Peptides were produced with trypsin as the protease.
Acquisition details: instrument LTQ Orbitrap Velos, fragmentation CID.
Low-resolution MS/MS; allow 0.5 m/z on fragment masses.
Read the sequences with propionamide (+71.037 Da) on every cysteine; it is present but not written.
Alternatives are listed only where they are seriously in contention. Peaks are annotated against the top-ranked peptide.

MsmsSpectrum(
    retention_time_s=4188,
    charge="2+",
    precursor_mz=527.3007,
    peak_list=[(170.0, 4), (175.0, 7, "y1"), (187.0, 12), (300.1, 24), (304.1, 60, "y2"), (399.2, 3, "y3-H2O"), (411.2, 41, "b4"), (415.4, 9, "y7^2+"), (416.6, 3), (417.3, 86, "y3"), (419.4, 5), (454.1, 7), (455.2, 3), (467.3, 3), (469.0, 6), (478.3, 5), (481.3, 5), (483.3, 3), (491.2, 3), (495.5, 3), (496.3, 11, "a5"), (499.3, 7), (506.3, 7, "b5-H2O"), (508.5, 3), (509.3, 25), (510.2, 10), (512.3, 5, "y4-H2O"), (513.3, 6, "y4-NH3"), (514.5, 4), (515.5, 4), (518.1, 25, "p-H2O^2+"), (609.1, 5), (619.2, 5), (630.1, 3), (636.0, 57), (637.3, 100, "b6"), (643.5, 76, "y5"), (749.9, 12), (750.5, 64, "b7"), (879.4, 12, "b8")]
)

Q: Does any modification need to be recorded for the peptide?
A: Yes (cyclisation to pyroglutamate on the N-terminus).

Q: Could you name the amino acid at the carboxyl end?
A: Arginine, symbol R.

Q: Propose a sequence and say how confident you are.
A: {"[Gln->pyro-Glu]-QLGELLIER": 0.99}